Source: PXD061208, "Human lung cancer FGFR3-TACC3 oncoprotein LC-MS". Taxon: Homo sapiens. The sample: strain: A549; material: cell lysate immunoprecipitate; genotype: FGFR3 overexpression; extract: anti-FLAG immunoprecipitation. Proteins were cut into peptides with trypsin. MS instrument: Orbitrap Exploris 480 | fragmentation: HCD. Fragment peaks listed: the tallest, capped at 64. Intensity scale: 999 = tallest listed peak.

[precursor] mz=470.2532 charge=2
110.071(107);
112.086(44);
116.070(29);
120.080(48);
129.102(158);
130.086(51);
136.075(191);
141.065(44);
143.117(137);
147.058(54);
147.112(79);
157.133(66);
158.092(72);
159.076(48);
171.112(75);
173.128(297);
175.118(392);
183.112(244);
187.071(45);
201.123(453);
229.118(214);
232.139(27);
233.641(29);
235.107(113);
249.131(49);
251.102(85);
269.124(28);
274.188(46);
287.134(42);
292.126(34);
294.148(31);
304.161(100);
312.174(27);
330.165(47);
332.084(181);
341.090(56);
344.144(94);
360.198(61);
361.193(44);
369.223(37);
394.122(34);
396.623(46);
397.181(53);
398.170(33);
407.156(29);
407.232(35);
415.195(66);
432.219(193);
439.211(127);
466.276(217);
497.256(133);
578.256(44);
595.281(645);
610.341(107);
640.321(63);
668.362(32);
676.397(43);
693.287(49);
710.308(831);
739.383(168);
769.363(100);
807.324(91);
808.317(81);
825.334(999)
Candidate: SLELHQGR
Estimated confidence: 99%
Alternatives: none
Chemical formula: C39H66N14O13
Calculated mass: 938.4934 Da
Bonds covered: 6 of 7
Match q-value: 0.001
Protein's organism: Homo sapiens
Neutral mass: 938.492 Da
Order taken from the database: S1-L2
What each peak is:
110.071(107) [H immonium];
112.086(44) [R-NH3 immonium];
116.070(29) [?];
120.080(48) [?];
129.102(158) [?];
130.086(51) [?];
136.075(191) [?];
141.065(44) [?];
143.117(137) [?];
147.058(54) [?];
147.112(79) [?];
157.133(66) [?];
158.092(72) [y1-NH3];
159.076(48) [?];
171.112(75) [?];
173.128(297) [a2];
175.118(392) [y1];
183.112(244) [b2-H2O];
187.071(45) [?];
201.123(453) [b2];
229.118(214) [?];
232.139(27) [y2];
233.641(29) [?];
235.107(113) [?];
249.131(49) [y4^2+];
251.102(85) [?];
269.124(28) [?];
274.188(46) [?];
287.134(42) [?];
292.126(34) [?];
294.148(31) [?];
304.161(100) [?];
312.174(27) [?];
330.165(47) [b3];
332.084(181) [?];
341.090(56) [?];
344.144(94) [?];
360.198(61) [y3];
361.193(44) [y6-H2O^2+];
369.223(37) [?];
394.122(34) [?];
396.623(46) [?];
397.181(53) [?];
398.170(33) [?];
407.156(29) [?];
407.232(35) [?];
415.195(66) [?];
432.219(193) [?];
439.211(127) [?];
466.276(217) [?];
497.256(133) [y4];
578.256(44) [?];
595.281(645) [?];
610.341(107) [y5];
640.321(63) [?];
668.362(32) [?];
676.397(43) [?];
693.287(49) [?];
710.308(831) [?];
739.383(168) [y6];
769.363(100) [?];
807.324(91) [?];
808.317(81) [?];
825.334(999) [?]